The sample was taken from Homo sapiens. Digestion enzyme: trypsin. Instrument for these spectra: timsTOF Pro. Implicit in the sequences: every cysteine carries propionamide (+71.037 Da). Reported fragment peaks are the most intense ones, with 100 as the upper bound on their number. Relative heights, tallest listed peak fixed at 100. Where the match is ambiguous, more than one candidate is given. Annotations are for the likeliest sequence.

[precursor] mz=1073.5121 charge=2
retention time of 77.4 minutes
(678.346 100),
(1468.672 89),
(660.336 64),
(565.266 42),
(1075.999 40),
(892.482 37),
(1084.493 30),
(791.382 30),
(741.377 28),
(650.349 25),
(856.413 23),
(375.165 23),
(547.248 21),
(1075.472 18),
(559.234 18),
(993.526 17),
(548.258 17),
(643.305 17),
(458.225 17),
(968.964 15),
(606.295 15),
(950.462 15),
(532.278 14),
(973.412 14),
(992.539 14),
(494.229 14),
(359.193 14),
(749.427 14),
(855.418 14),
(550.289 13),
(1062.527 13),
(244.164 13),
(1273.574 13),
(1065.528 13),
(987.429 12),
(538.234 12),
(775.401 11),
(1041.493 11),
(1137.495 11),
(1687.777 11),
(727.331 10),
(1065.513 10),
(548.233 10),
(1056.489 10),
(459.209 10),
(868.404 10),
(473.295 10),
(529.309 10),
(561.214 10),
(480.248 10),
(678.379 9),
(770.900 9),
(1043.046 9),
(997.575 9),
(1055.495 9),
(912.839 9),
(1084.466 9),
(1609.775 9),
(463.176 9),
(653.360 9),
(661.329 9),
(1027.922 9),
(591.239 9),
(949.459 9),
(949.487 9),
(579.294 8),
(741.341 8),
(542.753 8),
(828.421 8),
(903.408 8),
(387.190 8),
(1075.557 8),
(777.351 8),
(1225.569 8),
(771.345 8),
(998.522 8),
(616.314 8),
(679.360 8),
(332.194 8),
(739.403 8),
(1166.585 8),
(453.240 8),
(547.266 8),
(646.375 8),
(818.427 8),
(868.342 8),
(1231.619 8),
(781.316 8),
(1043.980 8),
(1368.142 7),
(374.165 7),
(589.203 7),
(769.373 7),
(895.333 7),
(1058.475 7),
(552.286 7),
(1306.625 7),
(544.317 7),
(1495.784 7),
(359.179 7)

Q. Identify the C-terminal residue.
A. Arginine [R].

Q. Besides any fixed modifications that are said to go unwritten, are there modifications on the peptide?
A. No, none.

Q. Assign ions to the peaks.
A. 606.30 y5, 769.37 y6, 987.43 y8, 1084.49 y9, 542.75 y9²⁺, 1468.67 y12, 791.38 y13²⁺, 494.23 b4, 565.27 b5, 678.35 b6, 775.40 b7, 949.46 b8, 1062.53 b9, 547.25 b5-H2O, 548.23 b5-NH3, 660.34 b6-H2O, 661.33 b6-NH3, 650.35 a6, 375.17 internal-YPN

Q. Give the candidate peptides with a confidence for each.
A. TTYQALPCLPSMYGYPNR
Conf.: 99%

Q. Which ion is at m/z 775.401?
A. The peak at m/z 775.401 comes from b7, that is, the first 7 residues (TTYQALP), charge 1+.

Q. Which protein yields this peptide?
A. Coatomer subunit alpha (COPA, P53621), residues 968 to 985.

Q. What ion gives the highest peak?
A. For m/z 678.346, the assignment is b6: the first 6 residues (TTYQAL), charge 1+.